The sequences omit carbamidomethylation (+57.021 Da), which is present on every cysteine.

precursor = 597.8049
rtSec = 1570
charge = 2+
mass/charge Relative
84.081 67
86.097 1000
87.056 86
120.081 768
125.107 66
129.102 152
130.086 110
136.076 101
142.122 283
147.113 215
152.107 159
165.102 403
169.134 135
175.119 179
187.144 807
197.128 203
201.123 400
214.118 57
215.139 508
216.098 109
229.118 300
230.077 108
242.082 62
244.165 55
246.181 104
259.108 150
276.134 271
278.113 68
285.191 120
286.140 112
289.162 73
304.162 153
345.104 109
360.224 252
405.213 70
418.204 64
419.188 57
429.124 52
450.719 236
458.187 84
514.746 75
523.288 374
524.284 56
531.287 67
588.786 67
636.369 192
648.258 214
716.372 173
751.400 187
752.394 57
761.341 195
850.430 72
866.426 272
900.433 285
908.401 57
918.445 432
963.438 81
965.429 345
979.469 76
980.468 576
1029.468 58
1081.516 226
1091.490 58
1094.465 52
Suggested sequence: LTNDDIYNVK
Confidence in the match: firm, 99%
Also possible: none close
Intensity explained: 54% | Cleavages seen: 9 of 9 | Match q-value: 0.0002 | Protein: Uncharacterized protein (PSYICH_LOCUS2528, A0A9P0G8X2) | Protein's organism: Psylliodes chrysocephalus | Order not fixed by the main ion series: none
What each peak is:
ion	m/z
K-17 immonium	84.081
L/I immonium	86.097
N immonium	87.056
y1-18	129.102
y1-17	130.086
Y immonium	136.076
y1	147.113
a2	187.144
b2-18	197.128
internal DI-28	201.123
internal NV	214.118
b2	215.139
internal TN	216.098
internal DI	229.118
internal ND	230.077
y2	246.181
internal YN	278.113
internal NDD	345.104
y3	360.224
internal NDDI	458.187
y4	523.288
y5	636.369
y6	751.400
y7	866.426
y8-17	963.438
y8	980.468
y9	1081.516

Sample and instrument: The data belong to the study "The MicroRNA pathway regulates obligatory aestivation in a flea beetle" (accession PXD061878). The sample comes from Psylliodes chrysocephalus. The sample: material: whole body, adult females (pool of 4). The digesting enzyme was trypsin. Acquisition: HCD on Q Exactive.